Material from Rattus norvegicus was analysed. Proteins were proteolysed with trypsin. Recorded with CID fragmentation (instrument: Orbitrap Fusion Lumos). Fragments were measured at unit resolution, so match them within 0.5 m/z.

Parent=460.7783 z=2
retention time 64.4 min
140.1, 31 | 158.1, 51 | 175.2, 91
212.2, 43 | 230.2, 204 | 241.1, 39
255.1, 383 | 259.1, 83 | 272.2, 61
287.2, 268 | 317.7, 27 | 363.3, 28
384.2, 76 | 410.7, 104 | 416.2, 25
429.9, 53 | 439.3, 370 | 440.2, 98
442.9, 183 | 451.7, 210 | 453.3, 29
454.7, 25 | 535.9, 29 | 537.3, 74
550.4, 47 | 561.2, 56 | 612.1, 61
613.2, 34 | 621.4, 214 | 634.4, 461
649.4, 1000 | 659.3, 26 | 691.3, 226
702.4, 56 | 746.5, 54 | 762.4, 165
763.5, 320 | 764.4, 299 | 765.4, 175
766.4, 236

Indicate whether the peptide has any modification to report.
Yes. Reportable: a TMT 6/10/11-plex tag on the N-terminus.

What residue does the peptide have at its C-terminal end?
R = arginine.

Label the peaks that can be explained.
{"y1": 175.2, "y2": 272.2, "y5": 537.3, "y6": 634.4, "y6++": 317.7, "b1": 287.2, "b2": 384.2, "b5": 649.4, "b6": 746.5, "y1-NH3": 158.1, "y2-NH3": 255.1, "a1": 259.1, "a3": 453.3, "a4": 550.4, "a5": 621.4, "parent-H2O++": 451.7}

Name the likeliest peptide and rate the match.
(tmt)-GPPPAPR (prob. 95%)

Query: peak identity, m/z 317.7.
The ion y6++ gives the peak at m/z 317.7; it corresponds to the last 6 residues (PPPAPR), charge 2+.

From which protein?
Asialoglycoprotein receptor 1 (Asgr1, P02706), residues 23 to 29.

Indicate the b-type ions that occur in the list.
b1, b2, b5 and b6.